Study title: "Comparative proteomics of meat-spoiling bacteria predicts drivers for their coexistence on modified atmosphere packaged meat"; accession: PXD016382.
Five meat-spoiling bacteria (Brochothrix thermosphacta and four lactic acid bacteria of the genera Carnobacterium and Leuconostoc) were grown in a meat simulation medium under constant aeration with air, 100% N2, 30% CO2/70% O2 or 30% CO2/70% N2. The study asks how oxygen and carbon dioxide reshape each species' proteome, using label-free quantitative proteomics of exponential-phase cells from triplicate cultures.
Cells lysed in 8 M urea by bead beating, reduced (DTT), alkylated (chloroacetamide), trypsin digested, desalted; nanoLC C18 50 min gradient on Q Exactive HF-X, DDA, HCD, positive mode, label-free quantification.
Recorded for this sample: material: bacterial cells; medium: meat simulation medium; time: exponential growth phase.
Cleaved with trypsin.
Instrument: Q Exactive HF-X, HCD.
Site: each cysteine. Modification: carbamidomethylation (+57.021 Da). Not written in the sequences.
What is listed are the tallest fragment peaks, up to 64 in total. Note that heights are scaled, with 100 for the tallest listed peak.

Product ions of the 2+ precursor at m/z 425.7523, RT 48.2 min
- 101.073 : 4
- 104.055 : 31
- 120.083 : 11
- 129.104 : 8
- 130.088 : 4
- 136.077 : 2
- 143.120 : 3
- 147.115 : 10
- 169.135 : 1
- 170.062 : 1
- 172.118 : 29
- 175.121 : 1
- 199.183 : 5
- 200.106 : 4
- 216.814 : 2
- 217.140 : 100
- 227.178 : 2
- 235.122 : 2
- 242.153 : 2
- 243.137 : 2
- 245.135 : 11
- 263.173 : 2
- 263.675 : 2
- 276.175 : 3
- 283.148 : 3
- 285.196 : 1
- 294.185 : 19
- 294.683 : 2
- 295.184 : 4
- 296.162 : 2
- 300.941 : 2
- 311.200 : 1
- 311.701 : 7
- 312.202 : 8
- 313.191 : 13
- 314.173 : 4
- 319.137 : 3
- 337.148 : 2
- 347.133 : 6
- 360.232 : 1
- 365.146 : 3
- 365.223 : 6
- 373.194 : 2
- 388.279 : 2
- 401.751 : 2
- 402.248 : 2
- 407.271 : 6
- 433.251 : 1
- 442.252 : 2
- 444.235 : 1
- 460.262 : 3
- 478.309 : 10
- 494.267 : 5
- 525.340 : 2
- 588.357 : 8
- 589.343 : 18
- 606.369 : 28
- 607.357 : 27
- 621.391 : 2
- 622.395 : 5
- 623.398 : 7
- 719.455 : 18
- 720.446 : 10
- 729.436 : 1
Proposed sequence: MIQALFK [firm, 99%]
Elemental formula: C40H67N9O9S
Cleavages seen: 6 of 6
Source protein: Ribosomal processing cysteine protease Prp (RAK27_16365, A0AAW9KDM4)
Protein's organism: Carnobacterium maltaromaticum
Explained peaks: 217.140 is a2, 104.055 is imm. M, 606.369 is y5, 294.185 is y2, 589.343 is y5-NH3, 719.455 is y6, 313.191 is internal IQA, 120.083 is imm. F, 245.135 is b2, 147.115 is y1, 478.309 is y4, 129.104 is y1-H2O, 407.271 is y3, 130.088 is y1-NH3, 200.106 is internal QA, 101.073 is imm. Q, 460.262 is internal QALF, 276.175 is y2-H2O, 242.153 is internal IQ, 373.194 is b3, 360.232 is y6^2+, 444.235 is b4